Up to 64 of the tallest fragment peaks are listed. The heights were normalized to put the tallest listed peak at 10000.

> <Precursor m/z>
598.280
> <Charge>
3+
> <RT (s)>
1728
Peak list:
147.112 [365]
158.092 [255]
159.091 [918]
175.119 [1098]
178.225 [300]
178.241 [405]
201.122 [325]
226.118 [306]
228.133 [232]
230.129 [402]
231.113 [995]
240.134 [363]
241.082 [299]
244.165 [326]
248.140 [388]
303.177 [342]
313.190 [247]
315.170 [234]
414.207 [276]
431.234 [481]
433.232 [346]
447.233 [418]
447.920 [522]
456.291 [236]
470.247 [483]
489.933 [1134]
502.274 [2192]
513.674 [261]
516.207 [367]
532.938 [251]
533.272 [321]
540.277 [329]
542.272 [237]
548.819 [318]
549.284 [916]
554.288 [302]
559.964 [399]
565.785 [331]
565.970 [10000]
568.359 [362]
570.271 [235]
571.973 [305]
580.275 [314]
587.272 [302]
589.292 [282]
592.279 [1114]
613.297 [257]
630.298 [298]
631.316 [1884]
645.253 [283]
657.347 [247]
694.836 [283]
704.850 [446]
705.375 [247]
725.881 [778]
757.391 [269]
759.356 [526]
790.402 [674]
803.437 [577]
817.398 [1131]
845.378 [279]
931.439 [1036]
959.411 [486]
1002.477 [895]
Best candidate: QFEEEKANWEAQQR 0.99
Formula: C77H113N23O27
Share of listed intensity explained: 36%
Backbone bonds with an ion: 11 of 13
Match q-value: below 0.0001
From protein: Septin-7 (Septin7, O55131)
Protein's organism: Mus musculus
Order not shown by the fragments: Q1-F2
Fragment assignments: [(175.119, "y1"), (303.177, "y2"), (431.234, "y3"), (502.274, "y4"), (631.316, "y5"), (817.398, "y6"), (931.439, "y7"), (1002.477, "y8"), (565.785, "y9++"), (694.836, "y11++"), (759.356, "y12++"), (158.092, "y1-NH3"), (414.207, "y3-NH3"), (613.297, "y5-H2O"), (516.207, "b4-H2O"), (645.253, "b5-H2O"), (845.378, "b7-NH3"), (959.411, "b8-NH3"), (248.140, "a2"), (592.279, "precursor-H2O+++"), (159.091, "imm(W)")]

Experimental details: The biological source of the sample is Mus musculus. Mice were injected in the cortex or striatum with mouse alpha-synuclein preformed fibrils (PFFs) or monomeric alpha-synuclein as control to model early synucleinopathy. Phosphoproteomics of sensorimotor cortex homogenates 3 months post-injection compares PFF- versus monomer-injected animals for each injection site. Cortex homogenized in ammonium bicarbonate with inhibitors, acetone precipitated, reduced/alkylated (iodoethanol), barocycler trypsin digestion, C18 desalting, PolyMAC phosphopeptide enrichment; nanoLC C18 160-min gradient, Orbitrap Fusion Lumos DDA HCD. Sample conditions: strain: C57; material: sensorimotor cortex homogenate; treatment: monomeric alpha-synuclein (control); time: 3 months post-injection; extract: phosphopeptide enrichment (PolyMAC). Protease for the digest: trypsin. Fragment spectra were generated by HCD and measured on Orbitrap Fusion Lumos.